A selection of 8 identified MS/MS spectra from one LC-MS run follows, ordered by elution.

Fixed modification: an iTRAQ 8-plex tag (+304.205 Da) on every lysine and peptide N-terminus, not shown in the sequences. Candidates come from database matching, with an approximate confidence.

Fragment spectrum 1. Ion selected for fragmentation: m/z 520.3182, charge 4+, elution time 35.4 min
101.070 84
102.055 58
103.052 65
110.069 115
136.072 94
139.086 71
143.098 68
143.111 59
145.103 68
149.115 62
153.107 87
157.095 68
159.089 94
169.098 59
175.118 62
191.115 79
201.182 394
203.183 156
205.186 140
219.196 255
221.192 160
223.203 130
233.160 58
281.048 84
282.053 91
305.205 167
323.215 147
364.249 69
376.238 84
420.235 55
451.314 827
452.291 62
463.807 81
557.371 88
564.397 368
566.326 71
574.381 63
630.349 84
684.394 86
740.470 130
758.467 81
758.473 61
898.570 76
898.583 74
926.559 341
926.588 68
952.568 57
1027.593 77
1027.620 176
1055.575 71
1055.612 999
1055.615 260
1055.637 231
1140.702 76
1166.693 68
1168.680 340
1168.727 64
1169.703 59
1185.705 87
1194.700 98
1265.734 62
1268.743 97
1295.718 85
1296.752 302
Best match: RLPSPAEIQAFLK (0.99)
Annotation:
101.070 84 immonium Q
102.055 58 immonium E
103.052 65 ?
110.069 115 ?
136.072 94 ?
139.086 71 ?
143.098 68 ?
143.111 59 ?
145.103 68 ?
149.115 62 ?
153.107 87 ?
157.095 68 ?
159.089 94 ?
169.098 59 ?
175.118 62 ?
191.115 79 ?
201.182 394 ?
203.183 156 ?
205.186 140 ?
219.196 255 ?
221.192 160 ?
223.203 130 ?
233.160 58 ?
281.048 84 ?
282.053 91 ?
305.205 167 ?
323.215 147 ?
364.249 69 ?
376.238 84 ?
420.235 55 ?
451.314 827 y1
452.291 62 ?
463.807 81 ?
557.371 88 b2-NH3
564.397 368 y2
566.326 71 ?
574.381 63 b2
630.349 84 ?
684.394 86 b10++
740.470 130 b4-H2O
758.467 81 ?
758.473 61 b4
898.570 76 a6
898.583 74 ?
926.559 341 b6
926.588 68 ?
952.568 57 ?
1027.593 77 ?
1027.620 176 ?
1055.575 71 ?
1055.612 999 ?
1055.615 260 b7
1055.637 231 ?
1140.702 76 ?
1166.693 68 ?
1168.680 340 b8
1168.727 64 ?
1169.703 59 ?
1185.705 87 ?
1194.700 98 ?
1265.734 62 ?
1268.743 97 a9
1295.718 85 ?
1296.752 302 b9

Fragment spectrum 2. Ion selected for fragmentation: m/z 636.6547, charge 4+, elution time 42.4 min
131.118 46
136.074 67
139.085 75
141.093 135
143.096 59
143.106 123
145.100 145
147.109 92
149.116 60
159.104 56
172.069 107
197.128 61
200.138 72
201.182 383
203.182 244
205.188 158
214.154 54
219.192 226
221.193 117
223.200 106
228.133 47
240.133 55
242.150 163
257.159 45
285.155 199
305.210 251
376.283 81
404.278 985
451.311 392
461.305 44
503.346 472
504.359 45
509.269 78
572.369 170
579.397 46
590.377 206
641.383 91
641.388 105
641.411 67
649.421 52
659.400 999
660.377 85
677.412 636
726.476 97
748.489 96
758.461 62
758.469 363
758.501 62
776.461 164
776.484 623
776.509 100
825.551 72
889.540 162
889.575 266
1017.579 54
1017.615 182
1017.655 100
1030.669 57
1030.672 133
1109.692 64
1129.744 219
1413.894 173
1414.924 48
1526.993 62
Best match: VVSSVLQLGNIVFKK (0.99)
Annotation:
131.118 46 ?
136.074 67 ?
139.085 75 ?
141.093 135 ?
143.096 59 ?
143.106 123 ?
145.100 145 ?
147.109 92 ?
149.116 60 ?
159.104 56 ?
172.069 107 int GN
197.128 61 ?
200.138 72 int NI-CO
201.182 383 ?
203.182 244 ?
205.188 158 ?
214.154 54 int LQ-CO
219.192 226 ?
221.193 117 ?
223.200 106 ?
228.133 47 int NI
240.133 55 ?
242.150 163 int LQ
257.159 45 ?
285.155 199 int LGN
305.210 251 intact tag
376.283 81 a1
404.278 985 b1
451.311 392 y1
461.305 44 ?
503.346 472 b2
504.359 45 ?
509.269 78 ?
572.369 170 b3-H2O
579.397 46 ?
590.377 206 b3
641.383 91 ?
641.388 105 ?
641.411 67 ?
649.421 52 ?
659.400 999 b4-H2O
660.377 85 ?
677.412 636 b4
726.476 97 ?
748.489 96 ?
758.461 62 ?
758.469 363 b5-H2O
758.501 62 ?
776.461 164 ?
776.484 623 b5
776.509 100 ?
825.551 72 ?
889.540 162 ?
889.575 266 b6
1017.579 54 ?
1017.615 182 b7
1017.655 100 ?
1030.669 57 ?
1030.672 133 y3
1109.692 64 ?
1129.744 219 y4
1413.894 173 y7
1414.924 48 ?
1526.993 62 y8

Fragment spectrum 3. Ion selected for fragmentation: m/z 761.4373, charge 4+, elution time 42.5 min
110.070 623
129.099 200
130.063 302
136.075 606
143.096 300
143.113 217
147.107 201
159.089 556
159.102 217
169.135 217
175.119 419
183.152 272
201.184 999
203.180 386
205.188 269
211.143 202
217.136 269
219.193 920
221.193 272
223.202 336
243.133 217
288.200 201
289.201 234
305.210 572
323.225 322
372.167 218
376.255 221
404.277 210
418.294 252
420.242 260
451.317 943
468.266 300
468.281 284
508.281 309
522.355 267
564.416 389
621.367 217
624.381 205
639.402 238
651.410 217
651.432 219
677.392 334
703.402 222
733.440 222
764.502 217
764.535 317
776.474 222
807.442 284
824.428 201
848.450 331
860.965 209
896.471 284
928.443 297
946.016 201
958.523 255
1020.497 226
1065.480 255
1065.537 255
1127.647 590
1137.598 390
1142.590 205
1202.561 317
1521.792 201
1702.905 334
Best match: AGKAPQDEIDSAVQM[Oxidation]LLSLK (0.90)
Annotation:
110.070 623 ?
129.099 200 ?
130.063 302 ?
136.075 606 ?
143.096 300 ?
143.113 217 ?
147.107 201 ?
159.089 556 ?
159.102 217 ?
169.135 217 ?
175.119 419 ?
183.152 272 ?
201.184 999 ?
203.180 386 ?
205.188 269 ?
211.143 202 ?
217.136 269 ?
219.193 920 ?
221.193 272 ?
223.202 336 ?
243.133 217 ?
288.200 201 ?
289.201 234 ?
305.210 572 intact tag
323.225 322 ?
372.167 218 ?
376.255 221 b1
404.277 210 ?
418.294 252 ?
420.242 260 ?
451.317 943 y1
468.266 300 ?
468.281 284 ?
508.281 309 ?
522.355 267 ?
564.416 389 ?
621.367 217 ?
624.381 205 ?
639.402 238 ?
651.410 217 ?
651.432 219 y3
677.392 334 ?
703.402 222 b8++
733.440 222 ?
764.502 217 ?
764.535 317 ?
776.474 222 ?
807.442 284 ?
824.428 201 ?
848.450 331 ?
860.965 209 b11++
896.471 284 b12++
928.443 297 ?
946.016 201 b13++
958.523 255 ?
1020.497 226 ?
1065.480 255 ?
1065.537 255 ?
1127.647 590 ?
1137.598 390 ?
1142.590 205 ?
1202.561 317 ?
1521.792 201 ?
1702.905 334 b11-H2O

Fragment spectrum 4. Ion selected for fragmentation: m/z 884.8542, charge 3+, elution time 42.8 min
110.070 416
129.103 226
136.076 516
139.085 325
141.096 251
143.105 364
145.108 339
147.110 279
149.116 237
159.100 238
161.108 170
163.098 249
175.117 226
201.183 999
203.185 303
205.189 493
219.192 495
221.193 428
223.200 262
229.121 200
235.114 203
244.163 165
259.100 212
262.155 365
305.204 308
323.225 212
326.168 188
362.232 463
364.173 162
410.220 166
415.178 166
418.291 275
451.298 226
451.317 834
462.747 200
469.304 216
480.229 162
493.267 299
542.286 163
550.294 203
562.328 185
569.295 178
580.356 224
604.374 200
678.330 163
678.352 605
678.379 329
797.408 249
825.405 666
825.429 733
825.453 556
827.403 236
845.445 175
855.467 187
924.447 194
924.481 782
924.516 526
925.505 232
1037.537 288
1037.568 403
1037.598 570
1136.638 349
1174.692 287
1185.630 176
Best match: GMGGAFVLVLYDEIKK (0.90) / GMGGAFVLVLYDELKK (0.05)
The I/L forms fit the peaks equally well.
Annotation for the leading candidate:
110.070 416 ?
129.103 226 ?
136.076 516 immonium Y
139.085 325 ?
141.096 251 ?
143.105 364 ?
145.108 339 ?
147.110 279 ?
149.116 237 ?
159.100 238 ?
161.108 170 ?
163.098 249 ?
175.117 226 ?
201.183 999 ?
203.185 303 ?
205.189 493 ?
219.192 495 ?
221.193 428 ?
223.200 262 ?
229.121 200 ?
235.114 203 ?
244.163 165 ?
259.100 212 ?
262.155 365 ?
305.204 308 ?
323.225 212 ?
326.168 188 ?
362.232 463 b1
364.173 162 ?
410.220 166 ?
415.178 166 ?
418.291 275 ?
451.298 226 ?
451.317 834 y1
462.747 200 ?
469.304 216 ?
480.229 162 ?
493.267 299 b2
542.286 163 ?
550.294 203 b3
562.328 185 ?
569.295 178 ?
580.356 224 ?
604.374 200 ?
678.330 163 ?
678.352 605 b5
678.379 329 ?
797.408 249 ?
825.405 666 ?
825.429 733 b6
825.453 556 ?
827.403 236 ?
845.445 175 ?
855.467 187 ?
924.447 194 ?
924.481 782 b7
924.516 526 ?
925.505 232 ?
1037.537 288 ?
1037.568 403 b8
1037.598 570 ?
1136.638 349 b9
1174.692 287 ?
1185.630 176 ?

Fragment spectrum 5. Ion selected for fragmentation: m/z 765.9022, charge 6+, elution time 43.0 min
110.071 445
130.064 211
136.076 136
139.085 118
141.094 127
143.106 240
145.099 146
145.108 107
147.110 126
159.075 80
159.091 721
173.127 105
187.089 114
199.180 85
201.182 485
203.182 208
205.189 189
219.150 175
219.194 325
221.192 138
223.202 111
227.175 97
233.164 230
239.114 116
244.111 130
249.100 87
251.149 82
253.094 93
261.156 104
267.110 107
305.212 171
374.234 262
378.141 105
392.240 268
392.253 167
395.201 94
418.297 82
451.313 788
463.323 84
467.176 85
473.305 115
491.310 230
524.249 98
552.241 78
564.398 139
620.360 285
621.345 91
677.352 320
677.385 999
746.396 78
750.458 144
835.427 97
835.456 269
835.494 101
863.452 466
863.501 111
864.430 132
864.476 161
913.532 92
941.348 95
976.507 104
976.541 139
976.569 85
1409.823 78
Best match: SVEGWILFVTGVHEEATEEDIHDKFAEYGEIK (0.90)
Annotation:
110.071 445 immonium H
130.064 211 ?
136.076 136 immonium Y
139.085 118 ?
141.094 127 ?
143.106 240 ?
145.099 146 ?
145.108 107 ?
147.110 126 ?
159.075 80 int TG
159.091 721 immonium W
173.127 105 ?
187.089 114 ?
199.180 85 int IL-CO
201.182 485 ?
203.182 208 ?
205.189 189 ?
219.150 175 ?
219.194 325 ?
221.192 138 ?
223.202 111 ?
227.175 97 int IL
233.164 230 int LF-CO
239.114 116 int HE-CO
244.111 130 ?
249.100 87 ?
251.149 82 int IH
253.094 93 ?
261.156 104 int LF
267.110 107 int HE
305.212 171 intact tag
374.234 262 ?
378.141 105 ?
392.240 268 b1
392.253 167 ?
395.201 94 int TGVH
418.297 82 ?
451.313 788 y1
463.323 84 a2
467.176 85 ?
473.305 115 b2-H2O
491.310 230 b2
524.249 98 ?
552.241 78 ?
564.398 139 y2
620.360 285 b3
621.345 91 ?
677.352 320 ?
677.385 999 b4
746.396 78 ?
750.458 144 y4
835.427 97 ?
835.456 269 a5
835.494 101 ?
863.452 466 b5
863.501 111 ?
864.430 132 ?
864.476 161 ?
913.532 92 y5
941.348 95 ?
976.507 104 ?
976.541 139 b6
976.569 85 ?
1409.823 78 ?

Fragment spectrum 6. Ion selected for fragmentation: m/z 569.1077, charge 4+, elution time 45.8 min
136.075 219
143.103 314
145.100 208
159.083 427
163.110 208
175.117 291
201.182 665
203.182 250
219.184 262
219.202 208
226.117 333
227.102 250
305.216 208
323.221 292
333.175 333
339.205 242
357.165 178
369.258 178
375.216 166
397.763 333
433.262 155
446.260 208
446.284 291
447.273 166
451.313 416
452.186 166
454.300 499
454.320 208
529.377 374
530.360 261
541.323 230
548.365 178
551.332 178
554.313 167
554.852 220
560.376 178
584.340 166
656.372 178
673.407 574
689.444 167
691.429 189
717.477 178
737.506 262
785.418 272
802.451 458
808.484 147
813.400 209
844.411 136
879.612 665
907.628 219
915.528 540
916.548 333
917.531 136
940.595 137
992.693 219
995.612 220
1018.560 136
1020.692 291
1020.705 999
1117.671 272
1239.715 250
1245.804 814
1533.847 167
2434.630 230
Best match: KGLLPQILENLLSAR (0.99)
Annotation:
136.075 219 ?
143.103 314 ?
145.100 208 ?
159.083 427 ?
163.110 208 ?
175.117 291 y1
201.182 665 ?
203.182 250 ?
219.184 262 ?
219.202 208 ?
226.117 333 ?
227.102 250 ?
305.216 208 ?
323.221 292 ?
333.175 333 ?
339.205 242 int LPQ
357.165 178 ?
369.258 178 b1++
375.216 166 ?
397.763 333 b2++
433.262 155 ?
446.260 208 ?
446.284 291 ?
447.273 166 ?
451.313 416 ?
452.186 166 ?
454.300 499 ?
454.320 208 b3++
529.377 374 ?
530.360 261 ?
541.323 230 ?
548.365 178 ?
551.332 178 ?
554.313 167 ?
554.852 220 ?
560.376 178 ?
584.340 166 ?
656.372 178 y6-NH3
673.407 574 y6
689.444 167 ?
691.429 189 ?
717.477 178 ?
737.506 262 b1
785.418 272 y7-NH3
802.451 458 y7
808.484 147 ?
813.400 209 ?
844.411 136 ?
879.612 665 a3
907.628 219 b3
915.528 540 y8
916.548 333 ?
917.531 136 ?
940.595 137 ?
992.693 219 ?
995.612 220 ?
1018.560 136 ?
1020.692 291 ?
1020.705 999 b4
1117.671 272 ?
1239.715 250 ?
1245.804 814 b6
1533.847 167 ?
2434.630 230 ?

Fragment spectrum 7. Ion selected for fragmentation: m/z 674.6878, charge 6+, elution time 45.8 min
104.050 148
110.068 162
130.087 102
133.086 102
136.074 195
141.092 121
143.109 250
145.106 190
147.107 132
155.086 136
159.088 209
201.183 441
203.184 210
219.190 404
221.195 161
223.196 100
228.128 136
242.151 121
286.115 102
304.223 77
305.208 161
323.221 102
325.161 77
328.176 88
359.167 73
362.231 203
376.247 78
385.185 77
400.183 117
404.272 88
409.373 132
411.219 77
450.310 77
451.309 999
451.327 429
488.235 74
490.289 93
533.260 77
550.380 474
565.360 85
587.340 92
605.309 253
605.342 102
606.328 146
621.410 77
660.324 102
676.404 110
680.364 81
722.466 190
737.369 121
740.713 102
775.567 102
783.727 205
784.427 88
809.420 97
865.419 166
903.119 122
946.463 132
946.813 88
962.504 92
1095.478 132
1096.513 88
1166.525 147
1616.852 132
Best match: GQDMETEAHQNKLEEMINELAVAMTAVK (0.90)
Annotation:
104.050 148 immonium M
110.068 162 immonium H
130.087 102 ?
133.086 102 ?
136.074 195 ?
141.092 121 ?
143.109 250 ?
145.106 190 ?
147.107 132 ?
155.086 136 ?
159.088 209 ?
201.183 441 ?
203.184 210 ?
219.190 404 ?
221.195 161 ?
223.196 100 ?
228.128 136 ?
242.151 121 int AVA
286.115 102 ?
304.223 77 ?
305.208 161 intact tag
323.221 102 ?
325.161 77 ?
328.176 88 ?
359.167 73 ?
362.231 203 b1
376.247 78 ?
385.185 77 ?
400.183 117 ?
404.272 88 ?
409.373 132 ?
411.219 77 ?
450.310 77 ?
451.309 999 ?
451.327 429 y1
488.235 74 ?
490.289 93 b2
533.260 77 ?
550.380 474 y2
565.360 85 ?
587.340 92 ?
605.309 253 b3
605.342 102 ?
606.328 146 ?
621.410 77 y3
660.324 102 ?
676.404 110 ?
680.364 81 ?
722.466 190 y4
737.369 121 ?
740.713 102 b14+++
775.567 102 ?
783.727 205 b15+++
784.427 88 ?
809.420 97 precursor^5
865.419 166 b5
903.119 122 b18+++
946.463 132 ?
946.813 88 ?
962.504 92 ?
1095.478 132 b7
1096.513 88 ?
1166.525 147 b8
1616.852 132 ?

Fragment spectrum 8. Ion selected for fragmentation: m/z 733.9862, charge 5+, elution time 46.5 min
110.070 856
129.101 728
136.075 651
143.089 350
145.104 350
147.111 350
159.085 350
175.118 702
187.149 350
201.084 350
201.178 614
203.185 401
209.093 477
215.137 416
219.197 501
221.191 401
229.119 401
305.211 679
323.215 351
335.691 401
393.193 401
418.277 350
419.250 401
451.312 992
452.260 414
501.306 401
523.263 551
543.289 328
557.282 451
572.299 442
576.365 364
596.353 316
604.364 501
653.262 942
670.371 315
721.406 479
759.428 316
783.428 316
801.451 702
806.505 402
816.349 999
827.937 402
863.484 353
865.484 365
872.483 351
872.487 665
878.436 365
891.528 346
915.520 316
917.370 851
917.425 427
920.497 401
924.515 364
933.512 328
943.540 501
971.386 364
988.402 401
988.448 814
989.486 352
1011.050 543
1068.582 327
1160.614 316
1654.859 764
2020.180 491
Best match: HDLINQLQHNHALVTLVAENLATYMESMR (0.90)
Annotation:
110.070 856 immonium H
129.101 728 ?
136.075 651 immonium Y
143.089 350 ?
145.104 350 ?
147.111 350 ?
159.085 350 ?
175.118 702 y1
187.149 350 ?
201.084 350 ?
201.178 614 ?
203.185 401 ?
209.093 477 ?
215.137 416 ?
219.197 501 ?
221.191 401 ?
229.119 401 ?
305.211 679 intact tag
323.215 351 ?
335.691 401 b3++
393.193 401 y3
418.277 350 ?
419.250 401 ?
451.312 992 ?
452.260 414 ?
501.306 401 ?
523.263 551 ?
543.289 328 ?
557.282 451 ?
572.299 442 ?
576.365 364 ?
596.353 316 ?
604.364 501 ?
653.262 942 y5
670.371 315 b3
721.406 479 ?
759.428 316 ?
783.428 316 ?
801.451 702 ?
806.505 402 ?
816.349 999 y6
827.937 402 b11++
863.484 353 ?
865.484 365 ?
872.483 351 ?
872.487 665 ?
878.436 365 ?
891.528 346 ?
915.520 316 ?
917.370 851 y7
917.425 427 ?
920.497 401 ?
924.515 364 ?
933.512 328 ?
943.540 501 ?
971.386 364 y8-NH3
988.402 401 y8
988.448 814 ?
989.486 352 ?
1011.050 543 b15-H2O++
1068.582 327 ?
1160.614 316 ?
1654.859 764 b11
2020.180 491 ?

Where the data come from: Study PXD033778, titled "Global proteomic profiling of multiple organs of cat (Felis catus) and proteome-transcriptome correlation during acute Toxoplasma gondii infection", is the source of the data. The sample was sourced from Felis catus. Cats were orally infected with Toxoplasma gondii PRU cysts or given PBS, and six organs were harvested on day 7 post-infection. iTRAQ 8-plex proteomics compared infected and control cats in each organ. Digestion of the proteins employed trypsin. Instrument = TripleTOF 5600.